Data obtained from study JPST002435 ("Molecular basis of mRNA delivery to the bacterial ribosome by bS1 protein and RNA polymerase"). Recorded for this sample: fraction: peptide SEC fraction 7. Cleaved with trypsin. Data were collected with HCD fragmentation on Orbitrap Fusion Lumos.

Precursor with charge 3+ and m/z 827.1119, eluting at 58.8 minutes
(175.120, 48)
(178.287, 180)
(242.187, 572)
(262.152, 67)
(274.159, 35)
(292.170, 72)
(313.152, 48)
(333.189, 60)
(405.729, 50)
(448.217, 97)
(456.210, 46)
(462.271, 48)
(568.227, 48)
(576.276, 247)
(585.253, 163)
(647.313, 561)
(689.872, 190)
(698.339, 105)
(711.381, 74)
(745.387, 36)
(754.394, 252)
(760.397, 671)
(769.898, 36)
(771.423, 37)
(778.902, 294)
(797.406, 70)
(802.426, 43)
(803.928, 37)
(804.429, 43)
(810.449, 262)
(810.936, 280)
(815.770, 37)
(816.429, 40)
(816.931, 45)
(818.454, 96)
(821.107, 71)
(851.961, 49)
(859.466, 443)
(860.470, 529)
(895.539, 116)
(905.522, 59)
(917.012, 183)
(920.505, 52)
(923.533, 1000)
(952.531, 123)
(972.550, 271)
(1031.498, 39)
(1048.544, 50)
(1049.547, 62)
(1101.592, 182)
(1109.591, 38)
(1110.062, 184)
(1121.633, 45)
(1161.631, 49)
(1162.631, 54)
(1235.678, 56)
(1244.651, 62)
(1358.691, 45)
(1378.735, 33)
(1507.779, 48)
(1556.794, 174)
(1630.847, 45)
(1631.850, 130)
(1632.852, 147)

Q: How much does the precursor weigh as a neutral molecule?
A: 2478.314 Da; that is (m/z − 1.00728) times 3.

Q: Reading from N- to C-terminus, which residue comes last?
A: It is arginine (R).

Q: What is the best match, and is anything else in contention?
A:
* EGTRPAVVIPTNE[Methyl]ELVIAQDASR	strong

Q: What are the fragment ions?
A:
175.120,y(1)
262.152,y(2)
313.152,PTN internal
333.189,y(3)
405.729,b(8)²⁺
448.217,y(4)
456.210,PTNE[Methyl] internal
462.271,b(9)²⁺
576.276,y(5)
585.253,PTNE[Methyl]E internal
647.313,y(6)
689.872,b(13)²⁺
698.339,PTNE[Methyl]EL internal
711.381,b(7)
745.387,b(14)-H2O²⁺
754.394,b(14)²⁺
760.397,y(7)
769.898,y(14)-H2O²⁺
778.902,y(14)²⁺
802.426,b(15)-NH3²⁺
810.449,b(8)
810.936,b(15)²⁺
821.107,prec-H2O³⁺
851.961,b(16)-NH3²⁺
859.466,y(8)
860.470,b(16)²⁺
895.539,a(9)
905.522,b(9)-H2O
917.012,b(17)²⁺
923.533,b(9)
952.531,b(18)²⁺
972.550,y(9)
1101.592,y(10)
1109.591,b(21)²⁺
1121.633,b(11)
1235.678,b(12)
1244.651,y(11)
1358.691,y(12)
1378.735,b(13)
1507.779,b(14)
1556.794,y(14)

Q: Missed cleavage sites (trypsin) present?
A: Missed sites: 0.